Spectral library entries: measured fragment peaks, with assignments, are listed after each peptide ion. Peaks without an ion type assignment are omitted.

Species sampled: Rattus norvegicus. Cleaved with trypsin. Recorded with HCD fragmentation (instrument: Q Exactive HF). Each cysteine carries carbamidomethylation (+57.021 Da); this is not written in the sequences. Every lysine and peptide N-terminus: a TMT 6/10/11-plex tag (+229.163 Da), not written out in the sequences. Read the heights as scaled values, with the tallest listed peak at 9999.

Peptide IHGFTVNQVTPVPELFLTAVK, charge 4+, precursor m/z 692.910
1522.866/739 b12
1326.741/1503 b10
1308.722/613 b10-H2O
1225.686/1216 b9
998.567/720 b7
931.519/697 b15++
907.581/643 y6
884.523/1063 b6
874.979/2104 b14++
785.449/721 b5
761.933/3122 b12++
760.513/1892 y5
753.423/636 b12-NH3++
712.400/1070 b11++
683.378/1009 internal PVPELF
663.873/3281 b10++
655.368/1843 b10-NH3++
654.870/1839 b10-H2O++
647.431/7509 y4
613.351/2636 b9++
563.814/4384 b8++
555.305/600 b8-NH3++
546.383/5629 y3
536.309/698 internal PVPEL
499.786/1365 b7++
487.255/1074 internal PELF
480.313/538 b2
475.345/9999 y2
423.225/1178 internal PVPE
393.229/911 b5++
384.224/1261 b5-H2O++
376.276/7958 y1
343.255/547 b1
340.187/3476 internal PEL
298.175/754 internal VTP
230.171/1118 cleaved tag
227.103/4453 internal PE
199.108/1277 internal TP
197.129/1012 internal PV
169.134/1207 internal PV-CO
120.081/6811 Imm-F
ID confidence: 0.99